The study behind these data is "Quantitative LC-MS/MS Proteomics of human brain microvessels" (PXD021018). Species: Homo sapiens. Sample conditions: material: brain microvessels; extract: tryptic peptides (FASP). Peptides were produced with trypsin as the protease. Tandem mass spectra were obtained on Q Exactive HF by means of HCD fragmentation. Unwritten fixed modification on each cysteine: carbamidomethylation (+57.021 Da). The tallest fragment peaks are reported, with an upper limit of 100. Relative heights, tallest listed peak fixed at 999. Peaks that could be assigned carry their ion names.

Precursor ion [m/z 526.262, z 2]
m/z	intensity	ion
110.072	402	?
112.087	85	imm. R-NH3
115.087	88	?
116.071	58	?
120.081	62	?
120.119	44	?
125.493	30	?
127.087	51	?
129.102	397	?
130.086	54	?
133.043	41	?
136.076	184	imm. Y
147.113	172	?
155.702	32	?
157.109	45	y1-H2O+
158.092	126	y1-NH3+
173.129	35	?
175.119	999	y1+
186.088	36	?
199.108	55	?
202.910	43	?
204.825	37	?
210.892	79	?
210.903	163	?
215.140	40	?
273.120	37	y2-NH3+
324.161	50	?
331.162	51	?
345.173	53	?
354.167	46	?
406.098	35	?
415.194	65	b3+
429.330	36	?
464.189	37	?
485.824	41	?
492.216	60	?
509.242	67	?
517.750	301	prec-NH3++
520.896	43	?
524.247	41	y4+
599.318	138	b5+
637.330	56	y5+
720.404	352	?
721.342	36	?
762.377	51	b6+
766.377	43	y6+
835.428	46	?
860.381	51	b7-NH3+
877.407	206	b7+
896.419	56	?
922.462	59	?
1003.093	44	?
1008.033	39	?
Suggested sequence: REELAYDR
How sure: very high, 99%
Explained intensity: 44%; Observed mass: 1050.509 Da; Cleavage: one end was not made by the enzyme